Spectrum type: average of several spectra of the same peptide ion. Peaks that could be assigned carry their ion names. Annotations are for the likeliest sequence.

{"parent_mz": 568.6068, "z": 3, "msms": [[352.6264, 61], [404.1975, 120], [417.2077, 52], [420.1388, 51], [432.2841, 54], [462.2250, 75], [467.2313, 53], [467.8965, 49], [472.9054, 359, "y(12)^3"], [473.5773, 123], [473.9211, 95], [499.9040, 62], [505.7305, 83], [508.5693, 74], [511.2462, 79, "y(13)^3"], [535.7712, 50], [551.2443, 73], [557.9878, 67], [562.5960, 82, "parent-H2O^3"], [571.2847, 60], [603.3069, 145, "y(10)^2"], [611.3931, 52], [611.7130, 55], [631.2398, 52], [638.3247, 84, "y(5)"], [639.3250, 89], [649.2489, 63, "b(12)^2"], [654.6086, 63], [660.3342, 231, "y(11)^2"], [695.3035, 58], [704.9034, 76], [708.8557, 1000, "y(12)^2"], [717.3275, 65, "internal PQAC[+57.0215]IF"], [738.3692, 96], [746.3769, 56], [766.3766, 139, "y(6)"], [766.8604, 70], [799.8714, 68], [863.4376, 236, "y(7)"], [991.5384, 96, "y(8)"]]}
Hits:
1) DGDPNDVKPQAC[+57.0215]IFK | high
Formula: C73H114N20O25S; Calculated mass: 1702.7985 Da; Matched intensity: 57%

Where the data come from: The origin of the sample is Zea mays. Spectra were acquired by CID fragmentation.